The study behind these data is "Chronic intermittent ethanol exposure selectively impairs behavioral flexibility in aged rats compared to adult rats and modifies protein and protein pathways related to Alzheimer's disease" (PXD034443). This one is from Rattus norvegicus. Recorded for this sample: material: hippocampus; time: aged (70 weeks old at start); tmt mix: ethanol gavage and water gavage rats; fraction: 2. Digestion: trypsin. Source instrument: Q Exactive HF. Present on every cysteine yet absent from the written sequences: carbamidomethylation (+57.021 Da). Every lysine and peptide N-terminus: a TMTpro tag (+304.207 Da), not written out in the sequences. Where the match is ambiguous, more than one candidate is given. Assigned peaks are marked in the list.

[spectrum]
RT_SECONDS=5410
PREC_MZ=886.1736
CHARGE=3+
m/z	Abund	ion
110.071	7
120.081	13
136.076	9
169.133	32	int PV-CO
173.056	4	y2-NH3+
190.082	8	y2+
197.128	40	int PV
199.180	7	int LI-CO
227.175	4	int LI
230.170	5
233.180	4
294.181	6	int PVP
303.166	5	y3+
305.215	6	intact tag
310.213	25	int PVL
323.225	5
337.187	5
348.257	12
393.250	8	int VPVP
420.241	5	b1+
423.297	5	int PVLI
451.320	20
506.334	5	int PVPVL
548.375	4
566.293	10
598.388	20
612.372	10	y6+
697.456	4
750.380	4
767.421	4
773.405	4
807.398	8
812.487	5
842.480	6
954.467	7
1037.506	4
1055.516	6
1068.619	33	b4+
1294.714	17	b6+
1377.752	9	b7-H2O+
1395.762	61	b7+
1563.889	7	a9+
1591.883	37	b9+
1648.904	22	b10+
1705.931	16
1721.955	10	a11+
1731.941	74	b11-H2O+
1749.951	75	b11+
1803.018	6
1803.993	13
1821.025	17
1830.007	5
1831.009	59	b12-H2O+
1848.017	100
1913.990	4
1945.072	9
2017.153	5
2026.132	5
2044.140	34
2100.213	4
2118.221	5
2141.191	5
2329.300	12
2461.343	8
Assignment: DSEKPETPVGTVPVPVLIGN
Confidence in the match: 0.99
Modified residues: only the fixed ones | Chemical formula: C107[13C]14H200N24[15N]4O37 | Calculated monoisotopic mass: 2655.4980 Da | Precursor error: +0.4 ppm | Bond coverage: 10 of 19 | Measured neutral mass: 2655.499 Da